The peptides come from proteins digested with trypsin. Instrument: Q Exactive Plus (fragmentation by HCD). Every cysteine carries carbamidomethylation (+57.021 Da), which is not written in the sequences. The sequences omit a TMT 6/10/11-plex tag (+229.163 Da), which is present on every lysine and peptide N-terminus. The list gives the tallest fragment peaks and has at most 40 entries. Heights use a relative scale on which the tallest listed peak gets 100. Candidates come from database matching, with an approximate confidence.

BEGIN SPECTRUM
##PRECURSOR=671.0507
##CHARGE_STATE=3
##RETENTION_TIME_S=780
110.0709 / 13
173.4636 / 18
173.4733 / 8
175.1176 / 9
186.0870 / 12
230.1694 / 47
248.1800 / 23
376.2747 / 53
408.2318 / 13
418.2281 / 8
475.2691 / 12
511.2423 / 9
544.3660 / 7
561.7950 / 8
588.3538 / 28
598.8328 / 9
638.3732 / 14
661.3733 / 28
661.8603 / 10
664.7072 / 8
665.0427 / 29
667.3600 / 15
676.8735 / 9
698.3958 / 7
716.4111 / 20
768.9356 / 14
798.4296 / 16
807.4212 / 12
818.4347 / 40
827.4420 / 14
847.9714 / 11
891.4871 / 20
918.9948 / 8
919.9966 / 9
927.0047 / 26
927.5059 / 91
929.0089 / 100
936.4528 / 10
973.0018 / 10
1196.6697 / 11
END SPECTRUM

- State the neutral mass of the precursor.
  Take the m/z, subtract 1.00728, multiply what remains by 3, and you get 2010.130 Da.

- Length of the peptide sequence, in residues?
  Length: 16 residues.

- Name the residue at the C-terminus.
  K, lysine.

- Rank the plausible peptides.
  SSAPSRPLGNVGAPDK (confident, 99%)

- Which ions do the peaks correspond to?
  230.1694 → whole tag
376.2747 → y1
408.2318 → b6++
475.2691 → b3
588.3538 → y3
598.8328 → b10++
665.0427 → prec-H2O+++
676.8735 → b12++
698.3958 → y5-H2O
716.4111 → y5
768.9356 → y13++
798.4296 → b6-NH3
818.4347 → b15++
847.9714 → y15++

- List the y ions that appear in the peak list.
  y1, y3, y5, y13 and y15.

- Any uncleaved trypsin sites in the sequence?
  There are none.

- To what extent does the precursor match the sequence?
  Calculation gives m/z 671.0494, hence an error of +1.9 ppm.